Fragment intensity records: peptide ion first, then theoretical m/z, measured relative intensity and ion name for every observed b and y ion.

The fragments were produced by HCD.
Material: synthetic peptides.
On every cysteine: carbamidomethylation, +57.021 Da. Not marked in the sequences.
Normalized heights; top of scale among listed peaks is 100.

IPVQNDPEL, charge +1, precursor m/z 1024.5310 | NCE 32
211.144|22 (b2)
310.213|13 (b3)
358.197|51 (y3)
438.271|33 (b4)
473.224|10 (y4)
552.314|18 (b5)
667.341|100 (b6)
715.326|8 (y6)
911.447|32 (y8)

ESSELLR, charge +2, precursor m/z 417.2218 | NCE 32
175.119|58 (y1)
217.082|28 (b2)
288.203|67 (y2)
304.114|2 (b3)
309.184|1 (y5²⁺)
401.287|100 (y3)
530.330|41 (y4)
617.362|66 (y5)
704.394|20 (y6)

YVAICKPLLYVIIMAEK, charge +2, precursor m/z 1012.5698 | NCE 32
147.113|15 (y1)
263.139|47 (b2)
334.176|86 (b3)
347.193|22 (y3)
478.233|21 (y4)
704.401|13 (y6)
1058.607|18 (b9)
1289.754|100 (y11)
1417.849|16 (y12)
1433.823|16 (b12)
1577.879|21 (y13)

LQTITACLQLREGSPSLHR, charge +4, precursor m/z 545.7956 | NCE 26
175.119|4 (y1)
242.150|40 (b2)
305.177|18 (y5²⁺)
312.178|4 (y2)
343.198|12 (b3)
425.262|2 (y3)
464.928|2 (y12³⁺)
512.294|2 (y4)
518.272|12 (y13³⁺)
519.776|6 (y9²⁺)
541.951|8 (y14³⁺)
575.634|28 (y15³⁺)
576.318|20 (y10²⁺)
609.347|10 (y5)
613.328|10 (y16³⁺)
640.347|23 (y11²⁺)
647.011|14 (y17³⁺)
696.379|4 (y6)
696.889|20 (y12²⁺)
714.387|2 (b12²⁺)
776.904|34 (y13²⁺)
812.423|37 (y14²⁺)
862.947|100 (y15²⁺)

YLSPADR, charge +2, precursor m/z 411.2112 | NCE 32
175.119|26 (y1)
229.622|17 (y4²⁺)
273.138|1 (y5²⁺)
277.155|15 (b2)
290.146|3 (y2)
361.183|8 (y3)
364.187|2 (b3)
458.236|38 (y4)
545.268|100 (y5)
658.352|18 (y6)

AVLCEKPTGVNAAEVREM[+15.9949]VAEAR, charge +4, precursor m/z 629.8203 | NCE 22
171.113|34 (b2)
246.156|4 (y2)
284.197|10 (b3)
444.228|4 (b4)
446.236|2 (y4)
478.747|3 (b9²⁺)
487.909|11 (y13³⁺)
528.281|3 (b10²⁺)
538.779|11 (y9²⁺)
573.270|6 (b5)
573.621|2 (y16³⁺)
585.303|10 (b11²⁺)
603.301|20 (y10²⁺)
605.972|7 (y17³⁺)
620.821|25 (b12²⁺)
638.819|39 (y11²⁺)
648.670|7 (y18³⁺)
674.338|21 (y12²⁺)
691.685|19 (y19³⁺)
692.340|17 (y6)
701.365|4 (b6)
731.359|36 (y13²⁺)
745.028|47 (y20³⁺)
782.723|100 (y21³⁺)
908.455|5 (y17²⁺)
956.487|3 (b9)
1055.555|6 (b10)

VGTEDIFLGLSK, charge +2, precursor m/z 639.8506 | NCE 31
147.113|21 (y1)
157.097|34 (b2)
234.145|53 (y2)
258.145|30 (b3)
347.229|12 (y3)
387.187|10 (b4)
404.250|69 (y4)
502.214|16 (b5)
517.334|43 (y5)
561.806|9 (y10²⁺)
615.298|5 (b6)
664.403|100 (y6)
762.367|3 (b7)
777.487|43 (y7)
892.514|97 (y8)
932.472|3 (b9)
1021.556|43 (y9)
1122.604|22 (y10)
1179.626|65 (y11)

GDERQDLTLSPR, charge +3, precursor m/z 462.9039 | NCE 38
136.589|1 (y2²⁺)
173.056|11 (b2)
175.119|37 (y1)
180.106|1 (y3²⁺)
272.172|37 (y2)
302.098|1 (b3)
351.146|3 (b6²⁺)
359.204|86 (y3)
458.199|15 (b4)
472.288|98 (y4)
543.307|6 (y9²⁺)
558.270|4 (b10²⁺)
573.336|100 (y5)
586.258|6 (b5)
607.828|7 (y10²⁺)
686.420|7 (y6)
701.285|90 (b6)
801.446|1 (y7)
814.369|13 (b7)
915.417|4 (b8)
929.505|1 (y8)

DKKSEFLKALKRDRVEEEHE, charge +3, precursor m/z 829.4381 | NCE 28
148.060|2 (y1)
244.129|18 (b2)
285.119|7 (y2)
372.224|8 (b3)
414.162|2 (y3)
459.256|3 (b4)
464.212|1 (y7²⁺)
543.205|2 (y4)
588.299|3 (b5)
663.823|1 (y10²⁺)
755.884|6 (y12²⁺)
819.932|7 (y13²⁺)
848.451|1 (b7)
876.474|8 (y14²⁺)
927.417|6 (y7)
950.008|19 (y15²⁺)
972.555|2 (b16²⁺)
1014.529|18 (y16²⁺)
1037.076|5 (b17²⁺)
1058.045|100 (y17²⁺)
1101.598|6 (b18²⁺)
1122.093|58 (y18²⁺)